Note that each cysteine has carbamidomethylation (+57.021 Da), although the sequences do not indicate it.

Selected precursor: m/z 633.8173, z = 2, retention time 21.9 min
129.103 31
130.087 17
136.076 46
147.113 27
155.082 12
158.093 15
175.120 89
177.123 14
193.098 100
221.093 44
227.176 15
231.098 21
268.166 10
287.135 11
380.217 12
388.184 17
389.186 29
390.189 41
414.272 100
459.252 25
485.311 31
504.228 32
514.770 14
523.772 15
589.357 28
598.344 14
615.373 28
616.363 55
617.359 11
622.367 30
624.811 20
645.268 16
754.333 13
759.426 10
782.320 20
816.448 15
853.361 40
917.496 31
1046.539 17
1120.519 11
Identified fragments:
129.103,y1-H2O+
130.087,y1-NH3+
136.076,Imm-Y
147.113,y1+
155.082,int PG
193.098,a2+
221.093,b2+
231.098,int ET
268.166,int PGL
380.217,y7++
414.272,y4+
459.252,y9++
485.311,y5+
514.770,y10-H2O++
523.772,y10++
622.367,y6+
624.811,precursor-H2O++
645.268,b6+
754.333,a7+
759.426,y7+
782.320,b7+
816.448,y8+
853.361,b8+
917.496,y9+
1046.539,y10+
1120.519,b11+
First choice: GYETGHHAPGLK
Confidence: confident, 99%
Next best: none close
Molecular formula: C56H83N17O17; Error: +3.8 ppm; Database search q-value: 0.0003; Taxon: Homo sapiens

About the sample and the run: The sample was prepared from Homo sapiens. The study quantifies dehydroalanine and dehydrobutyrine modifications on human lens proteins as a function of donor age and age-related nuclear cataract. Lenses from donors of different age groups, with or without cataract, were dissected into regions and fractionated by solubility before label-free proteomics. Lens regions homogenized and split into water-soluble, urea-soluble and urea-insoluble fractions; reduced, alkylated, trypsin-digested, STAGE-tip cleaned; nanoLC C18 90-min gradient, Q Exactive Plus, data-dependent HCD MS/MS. Sample details: material: lens fiber cells; extract: urea-insoluble fraction; lens region: outer nucleus. Proteins were digested with trypsin. Fragmentation type: HCD.